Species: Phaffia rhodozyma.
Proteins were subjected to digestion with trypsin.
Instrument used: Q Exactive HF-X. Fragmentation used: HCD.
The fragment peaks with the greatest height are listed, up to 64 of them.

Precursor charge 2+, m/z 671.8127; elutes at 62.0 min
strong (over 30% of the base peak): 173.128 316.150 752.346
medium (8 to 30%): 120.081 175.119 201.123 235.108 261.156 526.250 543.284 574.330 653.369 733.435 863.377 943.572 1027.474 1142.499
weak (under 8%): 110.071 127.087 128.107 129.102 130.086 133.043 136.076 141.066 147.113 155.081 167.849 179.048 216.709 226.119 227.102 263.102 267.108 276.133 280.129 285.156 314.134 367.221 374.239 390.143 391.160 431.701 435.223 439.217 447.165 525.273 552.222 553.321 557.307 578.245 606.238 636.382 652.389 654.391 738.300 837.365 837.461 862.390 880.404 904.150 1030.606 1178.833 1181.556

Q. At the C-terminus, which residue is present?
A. Residue: lysine (K).

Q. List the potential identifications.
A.
- SIDFQPESYEK | confident

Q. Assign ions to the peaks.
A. immonium F 120.081; y1-H2O 129.102; y1-NH3 130.086; immonium Y 136.076; y1 147.113; a2 173.128; b2 201.123; internal-QP 226.119; internal-PE 227.102; internal-DF-CO 235.108; internal-DF 263.102; internal-FQ 276.133; internal-PES 314.134; b3 316.150; internal-DFQ 391.160; y7-H2O++ 431.701; y3 439.217; y4 526.250; internal-PESYE 606.238; y6 752.346; y7-H2O 862.390; y7-NH3 863.377; y7 880.404; y8 1027.474; y9 1142.499